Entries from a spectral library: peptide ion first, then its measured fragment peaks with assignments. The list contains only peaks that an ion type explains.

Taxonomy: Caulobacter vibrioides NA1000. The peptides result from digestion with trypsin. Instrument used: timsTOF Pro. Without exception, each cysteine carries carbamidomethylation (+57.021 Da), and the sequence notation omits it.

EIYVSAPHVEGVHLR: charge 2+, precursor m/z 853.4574
215.1386:2 a2
243.1320:5 b2
388.1869:3 b3-H2O
406.1954:5 b3
425.2584:2 y3
487.2520:4 b4-H2O
505.2634:3 b4
557.8083:3 y10(2+)
574.2859:5 b5-H2O
581.3536:4 y5
592.3118:2 y11-H2O(2+)
601.3243:5 y11(2+)
645.3345:3 b6-H2O
663.3378:2 b6
709.8541:1 b13(2+)
710.3979:3 y6
788.9467:1 y14(2+)
809.4699:1 y7
1043.5825:7 y9
1201.6404:12 y11
1463.7792:10 y13
1705.9049:100 precursor
Probability correct: 99%

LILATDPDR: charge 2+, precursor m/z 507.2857
213.0867:4 int(DP)
227.1727:2 b2
340.2613:2 b3
370.1731:7 y3-NH3
387.1972:62 y3
498.2830:4 precursor-H2O(2+)
603.2766:38 y5
656.3022:5 y6-H2O
657.2913:7 y6-NH3
674.3079:33 y6
787.3937:100 y7
900.4736:6 y8
Probability correct: 99%